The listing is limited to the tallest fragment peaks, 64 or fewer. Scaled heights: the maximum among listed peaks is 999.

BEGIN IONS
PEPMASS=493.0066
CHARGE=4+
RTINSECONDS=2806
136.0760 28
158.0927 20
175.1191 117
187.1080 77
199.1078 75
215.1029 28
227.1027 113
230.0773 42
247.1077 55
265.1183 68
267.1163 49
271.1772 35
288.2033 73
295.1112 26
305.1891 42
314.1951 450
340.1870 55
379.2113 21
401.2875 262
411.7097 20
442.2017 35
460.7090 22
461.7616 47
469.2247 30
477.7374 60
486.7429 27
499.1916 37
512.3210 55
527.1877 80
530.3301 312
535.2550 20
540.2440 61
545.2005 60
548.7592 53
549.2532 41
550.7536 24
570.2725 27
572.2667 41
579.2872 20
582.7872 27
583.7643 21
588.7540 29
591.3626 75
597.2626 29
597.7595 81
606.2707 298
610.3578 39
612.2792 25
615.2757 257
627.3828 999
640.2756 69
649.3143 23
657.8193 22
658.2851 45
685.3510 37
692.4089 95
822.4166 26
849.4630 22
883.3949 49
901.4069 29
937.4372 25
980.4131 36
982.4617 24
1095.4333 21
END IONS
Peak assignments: 175.1191 -> y1 +R; 288.2033 -> y2 +L; 401.2875 -> y3 +L; 530.3301 -> y4 +E; 627.3828 -> y5 +P; 314.1951 -> y5^2; 545.2005 -> b4; 658.2851 -> b5 +I; 901.4069 -> b7 +KD; 615.2757 -> b10^2 +VND; 158.0927 -> y1-NH3; 271.1772 -> y2-NH3; 512.3210 -> y4-H2O; 610.3578 -> y5-NH3; 305.1891 -> y5-H2O^2; 527.1877 -> b4-H2O; 640.2756 -> b5-H2O; 883.3949 -> b7-H2O; 442.2017 -> b7-H2O^2; 982.4617 -> b8-H2O; 548.7592 -> b9-H2O^2; 549.2532 -> b9-NH3^2; 606.2707 -> b10-H2O^2; 265.1183 -> a2; 187.1080 -> internal DV-CO; 199.1078 -> internal PE-CO; 215.1029 -> internal DV; 227.1027 -> internal PE; 230.0773 -> internal ND; 340.1870 -> internal LPE; 136.0760 -> imm(Y)
Best hit: EYDHIKDVNDLPELLR
ID confidence: 0.99
Modifications: none
Elemental formula: C87H137N23O29
Calculated monoisotopic mass: 1967.9953 Da
Matched intensity: 77%
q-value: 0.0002
Precursor neutral mass: 1967.997 Da

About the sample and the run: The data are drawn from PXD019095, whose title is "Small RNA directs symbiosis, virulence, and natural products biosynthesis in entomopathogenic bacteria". The sample is from Photorhabdus laumondii. Digestion protease: trypsin. Acquisition was done on Q Exactive.